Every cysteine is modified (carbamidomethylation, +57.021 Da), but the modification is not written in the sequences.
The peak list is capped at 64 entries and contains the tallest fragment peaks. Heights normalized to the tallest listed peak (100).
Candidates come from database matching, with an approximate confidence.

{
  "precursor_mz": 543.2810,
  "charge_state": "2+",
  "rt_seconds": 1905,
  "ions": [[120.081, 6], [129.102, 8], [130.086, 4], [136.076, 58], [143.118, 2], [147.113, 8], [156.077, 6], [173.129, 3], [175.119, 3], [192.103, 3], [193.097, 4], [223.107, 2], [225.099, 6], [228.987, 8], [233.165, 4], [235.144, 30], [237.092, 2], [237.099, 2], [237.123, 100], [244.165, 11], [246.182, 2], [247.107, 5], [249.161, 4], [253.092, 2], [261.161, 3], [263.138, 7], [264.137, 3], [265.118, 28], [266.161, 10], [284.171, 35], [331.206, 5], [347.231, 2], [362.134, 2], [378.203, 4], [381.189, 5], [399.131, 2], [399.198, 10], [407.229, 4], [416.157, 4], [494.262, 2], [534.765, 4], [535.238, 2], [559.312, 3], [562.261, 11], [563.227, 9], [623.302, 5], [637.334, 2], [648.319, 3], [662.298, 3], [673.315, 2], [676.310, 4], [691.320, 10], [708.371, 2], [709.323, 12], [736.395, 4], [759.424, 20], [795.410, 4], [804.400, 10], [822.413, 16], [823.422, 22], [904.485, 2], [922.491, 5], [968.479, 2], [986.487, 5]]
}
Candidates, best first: {"VYSLEM(ox)TVK": 0.99}
Molecular formula: C48H80N10O16S | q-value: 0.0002 | Order not fixed by the main ion series: none
Annotated peaks: 147.11 y1+; 246.18 y2+; 347.23 y3+; 494.26 y4+; 623.30 y5+; 736.40 y6+; 823.42 y7+; 986.49 y8+; 263.14 b2+; 129.10 y1-H2O+; 130.09 y1-NH3+; 559.31 y5-CH4SO+; 759.42 y7-CH4SO+; 922.49 y8-CH4SO+; 968.48 y8-H2O+; 235.14 a2+; 534.77 precursor-NH3++; 136.08 imm Y

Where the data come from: Sample details: organism: Metallosphaera javensis; material: whole cells; treatment: none (host monoculture). The digest was prepared with trypsin. Instrument = Orbitrap Exploris 480; fragmentation = HCD.